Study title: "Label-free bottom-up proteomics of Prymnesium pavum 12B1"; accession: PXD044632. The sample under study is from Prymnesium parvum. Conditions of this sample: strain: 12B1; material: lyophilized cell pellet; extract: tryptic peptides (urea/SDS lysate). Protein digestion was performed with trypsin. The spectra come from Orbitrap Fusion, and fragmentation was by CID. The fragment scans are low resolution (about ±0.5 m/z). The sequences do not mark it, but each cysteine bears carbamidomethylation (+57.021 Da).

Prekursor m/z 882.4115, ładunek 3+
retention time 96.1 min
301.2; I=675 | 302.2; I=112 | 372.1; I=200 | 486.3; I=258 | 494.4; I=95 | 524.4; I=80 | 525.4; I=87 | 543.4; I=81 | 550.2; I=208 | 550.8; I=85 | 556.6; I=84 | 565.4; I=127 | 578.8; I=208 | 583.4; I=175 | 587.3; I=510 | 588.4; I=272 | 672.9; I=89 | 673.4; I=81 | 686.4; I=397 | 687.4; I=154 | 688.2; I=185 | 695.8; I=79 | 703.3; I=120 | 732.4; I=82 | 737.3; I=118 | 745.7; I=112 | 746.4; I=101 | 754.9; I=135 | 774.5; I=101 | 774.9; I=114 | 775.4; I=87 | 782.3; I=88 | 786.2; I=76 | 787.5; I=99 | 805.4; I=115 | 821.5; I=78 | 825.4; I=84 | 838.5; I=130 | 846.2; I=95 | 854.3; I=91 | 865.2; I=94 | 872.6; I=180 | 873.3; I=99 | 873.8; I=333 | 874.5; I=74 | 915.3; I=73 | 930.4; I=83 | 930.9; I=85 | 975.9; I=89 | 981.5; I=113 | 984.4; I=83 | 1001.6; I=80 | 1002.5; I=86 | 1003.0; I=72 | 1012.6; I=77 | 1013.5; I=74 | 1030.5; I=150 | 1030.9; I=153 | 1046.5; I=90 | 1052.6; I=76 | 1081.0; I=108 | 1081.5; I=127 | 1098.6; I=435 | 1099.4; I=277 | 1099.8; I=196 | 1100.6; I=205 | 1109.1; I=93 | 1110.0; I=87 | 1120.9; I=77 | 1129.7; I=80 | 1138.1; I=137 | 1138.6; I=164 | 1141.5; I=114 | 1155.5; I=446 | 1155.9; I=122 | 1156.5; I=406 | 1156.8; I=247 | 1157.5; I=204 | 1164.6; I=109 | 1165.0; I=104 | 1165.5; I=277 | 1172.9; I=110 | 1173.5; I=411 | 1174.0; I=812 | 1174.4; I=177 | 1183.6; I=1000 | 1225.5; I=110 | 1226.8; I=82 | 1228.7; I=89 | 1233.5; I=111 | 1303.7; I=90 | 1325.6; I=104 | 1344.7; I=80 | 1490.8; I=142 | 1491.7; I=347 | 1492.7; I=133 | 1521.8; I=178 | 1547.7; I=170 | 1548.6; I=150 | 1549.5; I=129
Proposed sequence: SGN(+0.98)GLLKDPEEDSFGPEWVTNAPGK (toss-up, 50%) / something unlisted (toss-up, 50%)
Measured neutral mass: 2644.213 Da
Peak annotations:
y3	301.2
y4	372.1
y5	486.3
b6	543.4
y6	587.3
y7	686.4
y7 M+1	687.4
b15^2	774.5
b8	786.2
y8	872.6
y17^2	930.4
y9-NH3 or a10	984.4
y9	1001.6
b10	1012.6
b19^2	1030.5
y10-NH3	1081.5
y10	1098.6
y10 M+1	1099.4
y11-NH3	1138.6
b11	1141.5
y11	1155.5
y21^2	1165.5
b22^2	1173.5
b13-H2O	1325.6
b15	1547.7
b15 M+1	1548.6